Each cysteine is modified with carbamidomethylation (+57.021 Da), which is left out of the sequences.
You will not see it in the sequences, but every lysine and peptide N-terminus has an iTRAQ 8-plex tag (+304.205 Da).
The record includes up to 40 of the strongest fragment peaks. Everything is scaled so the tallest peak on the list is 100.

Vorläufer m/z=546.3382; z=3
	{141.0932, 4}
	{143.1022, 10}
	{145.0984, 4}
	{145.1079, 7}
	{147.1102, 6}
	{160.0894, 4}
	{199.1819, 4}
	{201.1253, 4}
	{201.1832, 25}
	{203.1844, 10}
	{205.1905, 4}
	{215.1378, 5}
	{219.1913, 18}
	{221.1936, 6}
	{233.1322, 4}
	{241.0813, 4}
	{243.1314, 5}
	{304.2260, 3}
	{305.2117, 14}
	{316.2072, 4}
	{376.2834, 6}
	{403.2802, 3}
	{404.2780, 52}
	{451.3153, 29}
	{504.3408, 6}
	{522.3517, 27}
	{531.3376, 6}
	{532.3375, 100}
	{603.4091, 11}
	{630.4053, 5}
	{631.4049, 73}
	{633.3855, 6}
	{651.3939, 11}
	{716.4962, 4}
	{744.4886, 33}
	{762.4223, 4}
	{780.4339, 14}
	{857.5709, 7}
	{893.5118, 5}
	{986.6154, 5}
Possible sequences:
- VQVLLEEAK | 99%
PTMs: only the fixed ones; Precursor error: -5.7 ppm; Intensity explained: 75%; Backbone bonds with an ion: 8 of 8; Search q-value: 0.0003; Observed mass: 1635.993 Da
Marked peaks:
215.1378 → internal LE-CO
243.1314 → internal LE
305.2117 → intact tag
376.2834 → a1
404.2780 → b1
451.3153 → y1
504.3408 → a2
522.3517 → y2
532.3375 → b2
603.4091 → a3
631.4049 → b3
633.3855 → y3-H2O
651.3939 → y3
716.4962 → a4
744.4886 → b4
762.4223 → y4-H2O
780.4339 → y4
857.5709 → b5
893.5118 → y5
986.6154 → b6

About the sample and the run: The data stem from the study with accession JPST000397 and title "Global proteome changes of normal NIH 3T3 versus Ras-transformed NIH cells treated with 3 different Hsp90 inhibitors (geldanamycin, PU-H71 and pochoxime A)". The sample comes from Mus musculus. Recorded for this sample: material: cultured fibroblast cells; time: 24 h treatment; medium: DMEM with 10% fetal bovine serum; mixed in run: normal NIH-3T3 and Ras-transformed NIH-3T3 cells treated with vehicle (DMSO), geldanamycin, PU-H71 or pochoxime A. The protein sample was treated with trypsin for digestion. Note that the instrument was TripleTOF 5600.